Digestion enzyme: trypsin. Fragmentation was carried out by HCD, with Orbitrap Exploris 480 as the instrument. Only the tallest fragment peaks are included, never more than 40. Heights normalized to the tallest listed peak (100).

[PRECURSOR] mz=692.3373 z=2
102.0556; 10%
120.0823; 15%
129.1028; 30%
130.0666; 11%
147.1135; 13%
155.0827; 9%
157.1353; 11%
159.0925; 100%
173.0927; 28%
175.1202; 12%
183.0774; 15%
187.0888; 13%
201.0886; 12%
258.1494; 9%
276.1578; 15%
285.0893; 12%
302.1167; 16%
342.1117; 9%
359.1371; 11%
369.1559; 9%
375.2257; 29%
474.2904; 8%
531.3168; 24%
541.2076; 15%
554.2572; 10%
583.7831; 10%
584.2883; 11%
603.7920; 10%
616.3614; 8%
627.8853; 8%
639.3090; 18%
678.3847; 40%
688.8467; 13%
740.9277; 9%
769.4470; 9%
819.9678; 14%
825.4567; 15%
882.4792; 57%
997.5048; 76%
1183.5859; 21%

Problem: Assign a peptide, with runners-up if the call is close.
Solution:
#1 EAWDGFFGVVEK | near certain

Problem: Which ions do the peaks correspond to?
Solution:
- y1, 147.1135
- y2, 276.1578
- y3, 375.2257
- y4, 474.2904
- y5, 531.3168
- y6, 678.3847
- y7, 825.4567
- y8, 882.4792
- y9, 997.5048
- y10, 1183.5859
- b2, 201.0886
- y1-H2O, 129.1028
- y2-H2O, 258.1494
- y10-NH3^2, 583.7831
- b2-H2O, 183.0774
- b3-H2O, 369.1559
- b5-H2O, 541.2076
- a1, 102.0556
- a2, 173.0927
- internal WD, 302.1167
- internal WDG, 359.1371
- imm. F, 120.0823
- imm. W, 159.0925
- y10-NH3^2+i, 584.2883

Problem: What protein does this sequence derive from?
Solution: Methylenetetrahydrofolate reductase (metF, A0A4P6HMD2, Solidesulfovibrio carbinolicus), residues 25 to 36.

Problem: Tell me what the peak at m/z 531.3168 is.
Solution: Ion y5 is the peak at m/z 531.3168: the last 5 residues (GVVEK), charge 1+.

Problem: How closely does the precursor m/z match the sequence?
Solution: The calculated m/z is 692.3326, so the error is +6.8 ppm.

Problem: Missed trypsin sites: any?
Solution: Missed sites: 0.